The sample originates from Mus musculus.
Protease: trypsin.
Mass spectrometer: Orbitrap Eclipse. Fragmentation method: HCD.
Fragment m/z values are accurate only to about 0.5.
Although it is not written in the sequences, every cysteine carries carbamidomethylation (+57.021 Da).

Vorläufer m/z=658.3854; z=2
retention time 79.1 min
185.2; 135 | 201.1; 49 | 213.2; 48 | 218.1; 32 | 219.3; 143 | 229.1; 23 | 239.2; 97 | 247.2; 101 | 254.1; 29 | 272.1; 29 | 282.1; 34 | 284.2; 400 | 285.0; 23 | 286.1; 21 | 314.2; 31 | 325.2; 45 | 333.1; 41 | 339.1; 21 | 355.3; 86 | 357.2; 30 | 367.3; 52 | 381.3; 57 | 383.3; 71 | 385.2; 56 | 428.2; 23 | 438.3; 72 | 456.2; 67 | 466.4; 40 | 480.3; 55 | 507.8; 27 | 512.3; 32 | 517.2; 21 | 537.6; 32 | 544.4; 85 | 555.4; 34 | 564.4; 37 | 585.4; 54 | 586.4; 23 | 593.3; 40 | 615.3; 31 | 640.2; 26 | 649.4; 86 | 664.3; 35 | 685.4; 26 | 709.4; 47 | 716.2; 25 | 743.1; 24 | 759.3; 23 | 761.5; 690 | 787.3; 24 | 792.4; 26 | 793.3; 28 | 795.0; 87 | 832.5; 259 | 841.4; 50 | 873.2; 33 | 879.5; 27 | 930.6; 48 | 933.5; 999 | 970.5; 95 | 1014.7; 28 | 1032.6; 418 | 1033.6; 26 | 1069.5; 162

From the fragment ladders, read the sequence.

Precursor neutral mass is 1314.756 Da (m/z 658.3854, charge state 2+).

In the y series, reading runs from the C-terminus and begins at water plus a proton (19.018):
y2 218.1: +199.1 = a gap that fits A + K/Q (order open)
y3 333.1: +115.0 = D
y4 480.3: +147.2 = F
y5 593.3: +113.0 = L/I
y6 664.3: +71.0 = A
y7 761.5: +97.2 = P
y8 832.5: +71.0 = A
y9 933.5: +101.0 = T
y10 1032.6: +99.1 = V
Remaining mass between the last y ion and MH+: 283.2 = a gap that fits P + W (order open)

b ions, from the N-terminus, starting at a proton (1.007):
b 284.2: +283.2 = a gap that fits P + W (order open)
b 383.3: +99.1 = V
b 555.4: +172.1 = a gap that fits A + T, or D + G (order open)

Result: <gap 283.2>VTAPALFD<gap 199.1>, incomplete where a mass is shown. L is written for L/I.

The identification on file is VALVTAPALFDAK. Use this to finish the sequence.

283.2: VAL, 283.190 by calculation
199.1: AK, 199.132 by calculation
Calculated mass 1314.755 Da; observed 1314.756 Da.

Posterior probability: 99%
Fragment ions: 218.1 y2; 333.1 y3; 480.3 y4; 593.3 y5; 664.3 y6; 761.5 y7; 381.3 y7++; 832.5 y8; 933.5 y9; 1032.6 y10; 284.2 b3; 383.3 b4; 555.4 b6; 201.1 y2-NH3; 1014.7 y10-H2O; 466.4 b5-H2O; 355.3 a4; 649.4 p-H2O++; 1033.6 y10 13C